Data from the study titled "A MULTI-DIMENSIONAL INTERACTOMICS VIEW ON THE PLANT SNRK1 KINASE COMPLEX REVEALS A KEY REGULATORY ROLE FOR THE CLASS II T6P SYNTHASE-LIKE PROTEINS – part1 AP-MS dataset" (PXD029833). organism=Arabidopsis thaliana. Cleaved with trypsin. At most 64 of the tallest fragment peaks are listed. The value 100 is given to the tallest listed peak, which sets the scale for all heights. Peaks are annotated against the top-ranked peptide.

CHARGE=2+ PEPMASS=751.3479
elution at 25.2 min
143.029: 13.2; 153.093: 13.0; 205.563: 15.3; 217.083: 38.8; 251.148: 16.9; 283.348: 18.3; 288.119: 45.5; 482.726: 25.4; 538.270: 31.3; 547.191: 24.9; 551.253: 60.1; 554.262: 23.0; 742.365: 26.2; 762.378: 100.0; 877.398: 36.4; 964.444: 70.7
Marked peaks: 762.378 y6, 877.398 y7 +D, 964.444 y8 +S, 482.726 y8^2+, 551.253 y9^2+ +H, 217.083 b2 +SE, 288.119 b3 +A, 538.270 b5 +LH
Shortlist:
  SEALHSDHHQQGR - very strong, 99%
Chemical formula: C60H92N24O22
Calculated mass: 1500.6818 Da
Matched intensity: 73%
Backbone bonds with an ion: 6 of 12
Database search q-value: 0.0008
Precursor neutral mass: 1500.681 Da